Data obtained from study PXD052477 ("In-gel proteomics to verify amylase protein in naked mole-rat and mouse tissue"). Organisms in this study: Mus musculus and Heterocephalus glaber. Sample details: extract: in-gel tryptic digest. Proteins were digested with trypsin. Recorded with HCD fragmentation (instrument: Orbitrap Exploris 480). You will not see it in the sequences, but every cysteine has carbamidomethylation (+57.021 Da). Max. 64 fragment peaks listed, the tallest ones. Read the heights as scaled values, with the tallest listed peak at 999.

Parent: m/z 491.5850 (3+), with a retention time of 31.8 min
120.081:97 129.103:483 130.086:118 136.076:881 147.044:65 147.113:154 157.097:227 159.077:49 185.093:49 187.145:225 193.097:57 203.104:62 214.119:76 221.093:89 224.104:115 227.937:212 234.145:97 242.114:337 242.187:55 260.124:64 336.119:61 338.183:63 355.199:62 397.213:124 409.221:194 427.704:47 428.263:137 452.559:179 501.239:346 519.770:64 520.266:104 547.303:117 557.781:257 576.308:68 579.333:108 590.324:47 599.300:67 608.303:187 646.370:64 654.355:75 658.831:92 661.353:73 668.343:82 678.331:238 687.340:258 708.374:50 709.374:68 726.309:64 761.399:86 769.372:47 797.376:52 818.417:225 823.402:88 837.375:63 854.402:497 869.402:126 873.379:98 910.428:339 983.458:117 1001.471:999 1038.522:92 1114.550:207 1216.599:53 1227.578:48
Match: VGTTIFGERDYSK 0.99
Modified residues: none
Formula: C65H101N17O22
Calculated mass: 1471.7307 Da
Bonds covered: 11 of 12
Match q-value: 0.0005
Neutral mass: 1471.733 Da
Residues the ladder does not order: R9-D10
Fragment matches: 1001.471 y8, 136.076 imm. Y, 854.402 y7, 129.103 a2, 501.239 y8^2, 242.114 internal GTT-H2O, 687.340 y12^2, 557.781 y9^2, 678.331 y12-H2O^2, 157.097 b2, 1114.550 y9, 608.303 y10^2, 147.113 y1, 397.213 y3, 130.086 y1-NH3, 983.458 y8-H2O, 120.081 imm. F, 234.145 y2, 658.831 y11^2, 668.343 y5, 599.300 y10-H2O^2, 260.124 internal GTT, 837.375 y7-NH3, 203.104 internal TT, 797.376 y6, 185.093 internal TT-H2O, 159.077 internal GT, 427.704 y7^2
Another precursor seems to contribute: YGDVMQIR, charge 2, m/z 491.25; its peaks: 221.093 b2, 336.119 b3, 547.303 y4, 646.370 y5, 761.399 y6, 818.417 y7